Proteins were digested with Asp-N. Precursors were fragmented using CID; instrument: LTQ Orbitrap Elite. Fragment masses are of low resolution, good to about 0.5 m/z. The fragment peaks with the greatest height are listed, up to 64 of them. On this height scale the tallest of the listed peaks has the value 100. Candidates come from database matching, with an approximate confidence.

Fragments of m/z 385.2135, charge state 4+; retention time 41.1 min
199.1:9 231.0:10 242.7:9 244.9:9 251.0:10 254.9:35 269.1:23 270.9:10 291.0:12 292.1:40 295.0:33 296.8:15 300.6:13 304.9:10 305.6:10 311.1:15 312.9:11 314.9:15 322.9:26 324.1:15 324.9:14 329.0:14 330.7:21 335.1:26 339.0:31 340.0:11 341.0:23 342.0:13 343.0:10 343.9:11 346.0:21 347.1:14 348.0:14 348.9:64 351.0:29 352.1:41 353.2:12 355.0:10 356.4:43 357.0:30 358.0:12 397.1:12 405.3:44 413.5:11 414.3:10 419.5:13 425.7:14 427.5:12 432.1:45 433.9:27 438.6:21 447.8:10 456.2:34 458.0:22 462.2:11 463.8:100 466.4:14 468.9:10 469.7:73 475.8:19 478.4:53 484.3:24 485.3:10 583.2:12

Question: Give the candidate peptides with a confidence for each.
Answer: DERKVTPEVSKHL, almost certain

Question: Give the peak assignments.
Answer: y2 269.1, y3 397.1, y4 484.3, y5 583.2, y7^2 405.3, y8^2 456.2, y11^3 432.1, b2 244.9, b8^2 478.4, y4+i 485.3